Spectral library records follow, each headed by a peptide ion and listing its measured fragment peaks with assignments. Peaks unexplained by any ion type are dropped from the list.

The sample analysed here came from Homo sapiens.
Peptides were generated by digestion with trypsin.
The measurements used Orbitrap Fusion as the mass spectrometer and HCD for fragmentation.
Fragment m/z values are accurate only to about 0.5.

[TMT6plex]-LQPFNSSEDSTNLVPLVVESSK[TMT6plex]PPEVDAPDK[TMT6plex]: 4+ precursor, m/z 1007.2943
343.44,148 (b1)
376.35,635 (y1)
377.39,133 (y1 isotope)
471.39,1000 (b2)
472.36,234 (b2 isotope)
588.43,443 (y3)
589.48,117 (y3 isotope)
599.18,282 (y9 2+)
624.52,116 (b9 2+)
659.46,655 (y4)
660.47,256 (y4 isotope)
715.51,277 (b4)
716.51,120 (b4 isotope)
775.62,149 (b12 2+)
829.65,408 (b5)
830.58,163 (b5 isotope)
832.25,666 (b13 2+)
864.88,215 (y20 3+ or y12 2+)
873.51,208 (y6)
874.53,124 (y6 isotope)
916.60,197 (b6)
978.85,281 (y14 2+)
986.56,132 (b16 2+ or b7-NH3)
1003.67,272 (b7)
1004.70,111 (b7 isotope)
1133.07,506 (y17 2+)
1182.95,184 (y18 2+)
1196.78,835 (y9)
1197.79,582 (y9 isotope)
1247.78,183 (b9)
1248.73,130 (b9 isotope)
1762.07,165 (b14)
1763.16,115 (b14 isotope)
Chance of being right: 99%

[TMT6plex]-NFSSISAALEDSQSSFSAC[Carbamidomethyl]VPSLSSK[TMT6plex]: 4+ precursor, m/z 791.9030
376.37,292 (y1)
377.27,83 (y1 isotope)
424.29,367 (y6 2+)
433.44,121 (b6 2+)
463.45,250 (y2)
464.48,67 (y2 isotope)
469.01,100 (b7 2+)
504.41,124 (b8 2+)
550.38,387 (y3)
551.35,89 (y3 isotope)
578.38,77 (b3)
663.52,176 (y4)
665.47,191 (b4)
733.58,66 (y5-NH3)
750.53,210 (y5)
778.55,158 (b5)
829.55,103 (y6-H2O)
847.61,1000 (y6)
848.62,524 (y6 isotope)
865.52,113 (b6)
918.56,93 (b7-H2O)
936.68,189 (b7)
937.70,111 (b7 isotope)
1007.66,493 (b8)
1008.67,257 (b8 isotope)
1120.81,209 (b9)
1249.80,126 (b10)
1364.83,83 (b11)
1451.86,73 (b12)
Chance of being right: 99%

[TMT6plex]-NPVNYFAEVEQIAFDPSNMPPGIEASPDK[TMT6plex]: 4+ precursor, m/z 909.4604
344.20,162 (b1)
376.32,516 (y1)
483.04,163 (b6 2+)
491.34,136 (y2)
518.39,427 (b7 2+)
540.38,322 (b3)
571.99,170 (y9 2+)
588.49,627 (y3)
620.47,850 (y10 2+)
654.51,427 (b4)
675.50,466 (y4)
746.55,312 (y5)
817.58,1000 (b5)
818.51,282 (b5 isotope)
875.62,292 (y6)
964.57,246 (b6)
988.53,131 (y7)
1035.68,313 (b7)
1045.80,135 (y8)
1142.82,419 (y9)
1143.82,99 (y9 isotope)
1164.69,745 (b8)
1165.68,350 (b8 isotope)
1239.81,536 (y10)
1240.94,166 (y10 isotope)
1263.83,152 (b9)
1264.78,93 (b9 isotope)
1392.86,147 (b10)
Chance of being right: 99%

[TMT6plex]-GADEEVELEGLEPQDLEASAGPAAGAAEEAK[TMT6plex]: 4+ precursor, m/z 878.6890
376.37,421 (y1)
377.17,99 (y1 isotope)
447.40,427 (y2)
473.31,160 (b3)
480.37,193 (b7 2+)
537.09,193 (b8 2+)
576.42,379 (y3)
577.40,83 (y3 isotope)
601.13,94 (y11 2+)
602.38,133 (b4)
630.13,111 (b10 2+)
703.35,76 (a5)
705.50,340 (y4)
706.45,140 (y4 isotope)
731.45,542 (b5)
732.53,162 (b5 isotope)
776.56,374 (y5)
777.54,126 (y5 isotope)
830.53,528 (b6)
831.55,172 (b6 isotope)
847.68,138 (y6)
904.66,533 (y7)
905.62,236 (y7 isotope)
941.58,79 (b7-H2O)
959.60,1000 (b7)
960.62,373 (b7 isotope)
975.68,182 (y8)
976.77,87 (y8 isotope)
1072.70,331 (b8)
1073.75,116 (b8 isotope)
1143.82,211 (y10)
1144.81,110 (y10 isotope)
1200.82,278 (y11)
1201.73,407 (b9)
1202.70,186 (b9 isotope)
1258.76,323 (b10)
1259.80,161 (b10 isotope)
1271.81,128 (y12)
1272.83,75 (y12 isotope)
1358.90,138 (y13)
1371.85,141 (b11)
1372.88,84 (b11 isotope)
1429.93,117 (y14)
1500.96,387 (b12)
1502.00,227 (b12 isotope)
Chance of being right: 99%